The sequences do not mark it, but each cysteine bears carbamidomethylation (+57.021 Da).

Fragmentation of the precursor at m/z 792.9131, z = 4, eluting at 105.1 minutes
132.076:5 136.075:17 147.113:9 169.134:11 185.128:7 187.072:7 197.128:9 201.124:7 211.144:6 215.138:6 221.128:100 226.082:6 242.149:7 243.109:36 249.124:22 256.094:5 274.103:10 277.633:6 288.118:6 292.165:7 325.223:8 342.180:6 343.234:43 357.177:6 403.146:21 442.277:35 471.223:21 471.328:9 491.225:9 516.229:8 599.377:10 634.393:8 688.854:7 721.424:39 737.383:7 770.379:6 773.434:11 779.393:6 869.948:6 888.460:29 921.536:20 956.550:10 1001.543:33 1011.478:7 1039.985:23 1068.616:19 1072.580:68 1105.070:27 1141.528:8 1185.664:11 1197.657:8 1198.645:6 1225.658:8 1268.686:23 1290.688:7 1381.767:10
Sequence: TFNQVEIKPEMIGHYLAEFSISYKPVK (prob. 99%)
PTMs: none
Elemental formula: C148H226N34O41S
Mass error: -4.2 ppm
Matched intensity: 56%
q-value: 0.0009
Observed mass: 3167.623 Da
Annotation: immonium Y (136.075); y1+ (147.113); internal-PV-CO (169.134); internal-LA (185.128); internal-PV (197.128); internal-SI (201.124); a2+ (221.128); internal-NQ (243.109); b2+ (249.124); internal-YK (292.165); y3-H2O+ (325.223); internal-NQV (342.180); y3+ (343.234); internal-QVE (357.177); internal-PEMI (471.223); y4+ (471.328); b4+ (491.225); y5+ (634.393); y6+ (721.424); y8+ (921.536); y9+ (1068.616); y19++ (1105.070); y10+ (1197.657); y21++ (1225.658); y11+ (1268.686); y12+ (1381.767)

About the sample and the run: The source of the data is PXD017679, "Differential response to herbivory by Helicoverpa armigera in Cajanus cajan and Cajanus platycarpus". Taxonomy: Cajanus cajan. Recorded for this sample: material: leaf. Digestion enzyme: trypsin. The instrument used was Q Exactive HF.